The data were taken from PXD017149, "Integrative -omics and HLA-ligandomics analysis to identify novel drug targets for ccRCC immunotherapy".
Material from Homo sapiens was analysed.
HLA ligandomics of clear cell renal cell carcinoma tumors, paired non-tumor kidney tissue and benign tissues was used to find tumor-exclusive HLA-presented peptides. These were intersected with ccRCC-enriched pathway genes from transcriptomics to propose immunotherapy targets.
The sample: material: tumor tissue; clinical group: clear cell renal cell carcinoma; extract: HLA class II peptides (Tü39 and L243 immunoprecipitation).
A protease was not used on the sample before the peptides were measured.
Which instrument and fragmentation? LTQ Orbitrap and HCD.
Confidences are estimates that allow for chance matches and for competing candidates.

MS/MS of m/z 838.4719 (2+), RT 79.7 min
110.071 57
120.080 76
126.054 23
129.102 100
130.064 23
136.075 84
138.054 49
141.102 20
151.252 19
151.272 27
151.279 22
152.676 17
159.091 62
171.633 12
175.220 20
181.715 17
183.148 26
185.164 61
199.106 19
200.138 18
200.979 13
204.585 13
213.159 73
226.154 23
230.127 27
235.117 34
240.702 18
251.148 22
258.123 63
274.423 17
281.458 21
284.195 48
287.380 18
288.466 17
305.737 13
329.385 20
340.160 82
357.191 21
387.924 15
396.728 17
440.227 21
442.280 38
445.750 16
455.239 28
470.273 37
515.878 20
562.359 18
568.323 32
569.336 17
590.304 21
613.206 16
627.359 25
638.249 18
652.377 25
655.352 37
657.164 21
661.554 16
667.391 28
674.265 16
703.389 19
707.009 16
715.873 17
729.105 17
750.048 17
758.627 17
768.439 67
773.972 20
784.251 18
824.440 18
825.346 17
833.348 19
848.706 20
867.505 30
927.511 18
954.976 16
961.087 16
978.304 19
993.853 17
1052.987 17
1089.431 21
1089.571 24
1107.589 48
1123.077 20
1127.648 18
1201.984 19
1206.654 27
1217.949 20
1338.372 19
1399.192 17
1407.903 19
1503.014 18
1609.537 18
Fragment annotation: y3 340.160, imm. F 120.080, b2 213.159, imm. W 159.091, a2 185.164, imm. H 110.071, b3 284.195, y10 1107.589, a4 442.280, b4 470.273, int GFLH 455.239, y11 1206.654, b6-H2O 652.377, y10-H2O 1089.571, y5 590.304, int VAW 357.191, y6 703.389, b5 569.336
ID: LVAWVTVGFLHIPHS 99%
PTMs: none | Formula: C82H122N20O18 | Calculated mass: 1674.9246 Da | Mass error: +2.8 ppm | Matched intensity: 31% | Backbone bonds with an ion: 7 of 14 | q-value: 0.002 | Species: Homo sapiens | Observed mass: 1674.929 Da